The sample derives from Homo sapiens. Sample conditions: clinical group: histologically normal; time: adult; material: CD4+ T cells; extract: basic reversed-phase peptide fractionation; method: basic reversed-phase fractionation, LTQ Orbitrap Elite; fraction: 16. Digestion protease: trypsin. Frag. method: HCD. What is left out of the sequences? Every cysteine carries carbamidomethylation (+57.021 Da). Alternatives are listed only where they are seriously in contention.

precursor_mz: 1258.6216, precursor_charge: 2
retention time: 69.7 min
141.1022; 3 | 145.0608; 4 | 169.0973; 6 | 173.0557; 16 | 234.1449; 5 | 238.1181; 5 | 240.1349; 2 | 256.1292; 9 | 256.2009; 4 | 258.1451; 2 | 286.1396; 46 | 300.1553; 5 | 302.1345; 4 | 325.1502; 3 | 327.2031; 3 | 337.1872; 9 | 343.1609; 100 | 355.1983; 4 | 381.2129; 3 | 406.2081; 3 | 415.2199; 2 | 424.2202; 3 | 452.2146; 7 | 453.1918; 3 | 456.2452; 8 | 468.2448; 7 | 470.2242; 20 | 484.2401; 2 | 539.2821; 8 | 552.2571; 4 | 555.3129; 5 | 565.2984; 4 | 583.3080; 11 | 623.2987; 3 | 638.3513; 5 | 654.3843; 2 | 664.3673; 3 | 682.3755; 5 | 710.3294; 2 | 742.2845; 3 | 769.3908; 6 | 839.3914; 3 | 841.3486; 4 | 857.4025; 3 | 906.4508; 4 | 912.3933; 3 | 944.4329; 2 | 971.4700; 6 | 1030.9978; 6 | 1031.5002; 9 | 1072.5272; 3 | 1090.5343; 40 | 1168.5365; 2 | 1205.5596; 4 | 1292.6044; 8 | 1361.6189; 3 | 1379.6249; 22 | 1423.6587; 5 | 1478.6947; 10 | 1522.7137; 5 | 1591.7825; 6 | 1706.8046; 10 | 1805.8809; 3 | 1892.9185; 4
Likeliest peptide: [Carbamyl]-ELGIPASVDLVSSDPSHMVASFSK, 99%
PTMs: carbamylation on the N-terminus
Monoisotopic mass: 2515.2265 Da
Bond coverage: 20 of 23
Protein's organism: Homo sapiens
Stretches of unproven order: P5-A6, P15-S16, S23-K24
Annotated peaks:
141.1022; 3 <internal PA-CO> | 145.0608; 4 <a1> | 169.0973; 6 <internal PA> | 173.0557; 16 <b1> | 234.1449; 5 <y2> | 238.1181; 5 <internal PAS-H2O> | 240.1349; 2 <?> | 256.1292; 9 <internal PAS> | 256.2009; 4 <?> | 258.1451; 2 <a2> | 286.1396; 46 <b2> | 300.1553; 5 <?> | 302.1345; 4 <internal SVD> | 325.1502; 3 <b3-H2O> | 327.2031; 3 <?> | 337.1872; 9 <?> | 343.1609; 100 <b3> | 355.1983; 4 <internal PASV> | 381.2129; 3 <y3> | 406.2081; 3 <?> | 415.2199; 2 <internal SVDL> | 424.2202; 3 <?> | 452.2146; 7 <?> | 453.1918; 3 <internal PSHM> | 456.2452; 8 <b4> | 468.2448; 7 <y4> | 470.2242; 20 <internal PASVD> | 484.2401; 2 <?> | 539.2821; 8 <y5> | 552.2571; 4 <internal PSHMV> | 555.3129; 5 <?> | 565.2984; 4 <?> | 583.3080; 11 <internal PASVDL> | 623.2987; 3 <internal PSHMVA> | 638.3513; 5 <y6> | 654.3843; 2 <?> | 664.3673; 3 <?> | 682.3755; 5 <?> | 710.3294; 2 <?> | 742.2845; 3 <?> | 769.3908; 6 <y7> | 839.3914; 3 <?> | 841.3486; 4 <?> | 857.4025; 3 <?> | 906.4508; 4 <y8> | 912.3933; 3 <?> | 944.4329; 2 <?> | 971.4700; 6 <?> | 1030.9978; 6 <y20²⁺> | 1031.5002; 9 <y20²⁺ iso1> | 1072.5272; 3 <y10-H2O> | 1090.5343; 40 <y10> | 1168.5365; 2 <?> | 1205.5596; 4 <y11> | 1292.6044; 8 <y12> | 1361.6189; 3 <y13-H2O> | 1379.6249; 22 <y13> | 1423.6587; 5 <?> | 1478.6947; 10 <y14> | 1522.7137; 5 <?> | 1591.7825; 6 <y15> | 1706.8046; 10 <y16> | 1805.8809; 3 <y17> | 1892.9185; 4 <y18>